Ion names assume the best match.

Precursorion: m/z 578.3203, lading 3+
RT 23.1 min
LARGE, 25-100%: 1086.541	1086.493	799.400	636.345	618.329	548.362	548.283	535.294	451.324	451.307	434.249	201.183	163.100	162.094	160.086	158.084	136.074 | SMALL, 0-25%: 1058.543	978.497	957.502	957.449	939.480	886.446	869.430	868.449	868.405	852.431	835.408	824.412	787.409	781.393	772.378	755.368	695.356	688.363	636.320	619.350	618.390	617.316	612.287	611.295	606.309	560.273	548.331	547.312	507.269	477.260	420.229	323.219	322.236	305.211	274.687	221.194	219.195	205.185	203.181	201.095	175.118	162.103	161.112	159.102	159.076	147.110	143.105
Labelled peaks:
- y1, 451.324
- y2, 548.362
- y2++, 274.687
- b1, 434.249
- b2, 535.294
- b3, 636.345
- b4, 799.400
- b5, 886.446
- b6, 957.502
- b7, 1086.541
- b3-H2O, 618.329
- b4-H2O, 781.393
- b5-H2O, 868.449
- b6-H2O, 939.480
- imm Y, 136.074
- intact tag, 305.211
Rank 1: [iTRAQ8plex]-ETTYSAEVPK[iTRAQ8plex] - 99%
Mods: an iTRAQ 8-plex tag on the N-terminus and an iTRAQ 8-plex tag on K10
Chemical formula: C63[13C]14H125N17[15N]2O25
Monoisotopic mass: 1731.9504 Da
Precursor error: -6.6 ppm
Explained intensity: 35%
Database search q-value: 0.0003
Protein: LIM domain 7 (LMO7, A0ABI7W017)
Protein's organism: Felis catus

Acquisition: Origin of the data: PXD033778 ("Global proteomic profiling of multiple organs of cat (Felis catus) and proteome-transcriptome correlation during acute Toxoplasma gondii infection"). The biological material was derived from Felis catus. The digesting enzyme was trypsin. Acquired on TripleTOF 5600.